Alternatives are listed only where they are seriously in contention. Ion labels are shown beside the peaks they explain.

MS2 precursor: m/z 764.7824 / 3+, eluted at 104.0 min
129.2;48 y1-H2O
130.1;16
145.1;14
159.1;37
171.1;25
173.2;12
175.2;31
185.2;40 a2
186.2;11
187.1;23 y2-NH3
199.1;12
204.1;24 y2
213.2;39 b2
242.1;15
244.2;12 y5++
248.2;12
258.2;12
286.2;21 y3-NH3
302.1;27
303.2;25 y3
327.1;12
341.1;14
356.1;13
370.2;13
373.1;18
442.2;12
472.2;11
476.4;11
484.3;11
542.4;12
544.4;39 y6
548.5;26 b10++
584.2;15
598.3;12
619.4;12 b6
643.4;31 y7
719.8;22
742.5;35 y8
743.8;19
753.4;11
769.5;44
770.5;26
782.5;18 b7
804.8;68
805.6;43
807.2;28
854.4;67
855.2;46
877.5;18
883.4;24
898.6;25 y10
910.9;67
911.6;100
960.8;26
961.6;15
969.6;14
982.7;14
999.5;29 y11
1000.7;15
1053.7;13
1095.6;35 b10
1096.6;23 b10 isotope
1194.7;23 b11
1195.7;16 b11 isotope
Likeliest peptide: LVLGVHYPTDVVTGVVVGALVGK
Confidence: confident
Next best: none in contention
Theoretical neutral mass: 2291.3253 Da | Error: +0.0 ppm | Matched intensity: 34% | From protein: Decaprenylphosphoryl-5-phosphoribose phosphatase (MSMEG_6402, A0R627) | Species: Mycolicibacterium smegmatis | Neutral mass: 2291.325 Da

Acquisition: Source organism: Mycolicibacterium smegmatis. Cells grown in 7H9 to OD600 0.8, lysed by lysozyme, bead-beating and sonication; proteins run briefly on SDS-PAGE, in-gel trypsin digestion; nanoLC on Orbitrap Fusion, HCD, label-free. Conditions of this sample: material: whole cells; medium: Middlebrook 7H9; time: mid-exponential phase (OD600 0.8); genotype: wild type. The peptides result from digestion with trypsin. The measurements were made on Orbitrap Fusion. Fragment m/z values are accurate only to about 0.5.